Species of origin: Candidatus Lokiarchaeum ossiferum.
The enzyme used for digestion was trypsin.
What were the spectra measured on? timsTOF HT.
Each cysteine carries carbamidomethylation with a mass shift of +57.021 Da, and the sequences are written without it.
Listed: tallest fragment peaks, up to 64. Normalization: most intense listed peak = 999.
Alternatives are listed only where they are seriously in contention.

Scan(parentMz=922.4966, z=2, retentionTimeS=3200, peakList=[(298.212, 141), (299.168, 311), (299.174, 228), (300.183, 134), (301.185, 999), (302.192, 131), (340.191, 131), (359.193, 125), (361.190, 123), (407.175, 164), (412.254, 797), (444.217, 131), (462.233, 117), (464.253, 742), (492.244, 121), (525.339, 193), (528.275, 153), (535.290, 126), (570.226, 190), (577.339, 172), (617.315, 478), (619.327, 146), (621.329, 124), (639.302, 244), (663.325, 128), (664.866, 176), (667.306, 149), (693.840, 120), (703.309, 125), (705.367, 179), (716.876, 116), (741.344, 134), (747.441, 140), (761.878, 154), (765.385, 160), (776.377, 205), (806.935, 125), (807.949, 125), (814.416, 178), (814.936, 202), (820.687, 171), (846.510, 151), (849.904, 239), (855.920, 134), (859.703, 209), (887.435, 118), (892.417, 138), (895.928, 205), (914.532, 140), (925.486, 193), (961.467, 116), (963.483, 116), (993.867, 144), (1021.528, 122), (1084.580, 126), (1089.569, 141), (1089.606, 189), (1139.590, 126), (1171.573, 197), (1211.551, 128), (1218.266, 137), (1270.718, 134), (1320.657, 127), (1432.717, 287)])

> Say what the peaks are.
  301.185 y3 +PGK
  464.253 y4 +Y
  577.339 y5 +L
  747.441 y7 +AV
  846.510 y8 +V
  1089.606 y10 +NE
  1432.717 y13 +LDD
  716.876 y13^2
  299.174 b3 +NAI
  412.254 b4 +I
  525.339 b5 +L
  298.212 AII internal

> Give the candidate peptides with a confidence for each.
NAIILDDNEVAVLYPGK
Certainty: very strong